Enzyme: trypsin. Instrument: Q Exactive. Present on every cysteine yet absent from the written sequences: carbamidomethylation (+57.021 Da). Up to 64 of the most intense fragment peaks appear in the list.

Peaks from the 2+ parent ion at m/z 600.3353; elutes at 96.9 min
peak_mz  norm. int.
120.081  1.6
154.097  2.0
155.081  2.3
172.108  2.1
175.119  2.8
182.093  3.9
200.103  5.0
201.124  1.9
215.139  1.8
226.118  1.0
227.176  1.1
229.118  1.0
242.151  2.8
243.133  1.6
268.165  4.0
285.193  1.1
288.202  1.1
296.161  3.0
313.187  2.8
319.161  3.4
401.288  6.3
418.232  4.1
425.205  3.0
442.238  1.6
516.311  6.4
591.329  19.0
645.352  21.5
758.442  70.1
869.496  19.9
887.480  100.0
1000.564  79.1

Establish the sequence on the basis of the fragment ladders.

Precursor m/z 600.3353 at 2+ works out to 1198.656 Da neutral mass.

y series read C-terminus first; origin at water plus a proton (19.018):
y1 175.119: +156.101 = R
y2 288.202: +113.083 = L/I
y3 401.288: +113.086 = L/I
y4 516.311: +115.023 = D
y5 645.352: +129.041 = E
y6 758.442: +113.090 = L/I
y7 887.480: +129.038 = E
y8 1000.564: +113.084 = L/I
The whole peptide (MH+) lies 199.10 above the last y ion, matching a gap that could be A + Q

The b series goes from the N-terminus, and its starting value is a proton (1.007):
b2 200.103: +199.096 = a gap that could be A + Q
b3 313.187: +113.084 = L/I
b4 442.238: +129.051 = E

What the steps support is <gap 199.096>LELEDLLR; they leave the rest open. Leu and Ile weigh the same, so both are written L.

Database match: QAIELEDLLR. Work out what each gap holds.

199.096 = QA (calculated 199.096)
The peptide's calculated mass is 1198.656 Da.

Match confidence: 0.99
Fragment matches: 172.11 a2, 175.12 y1, 182.09 b2-H2O, 200.10 b2, 201.12 internal-DL-CO, 215.14 internal-IE-CO, 227.18 internal-LL, 229.12 internal-DL, 243.13 internal-IE, 285.19 a3, 288.20 y2, 296.16 b3-NH3, 313.19 b3, 401.29 y3, 425.21 b4-NH3, 442.24 b4, 516.31 y4, 591.33 p-H2O^2+, 645.35 y5, 758.44 y6, 887.48 y7, 1000.56 y8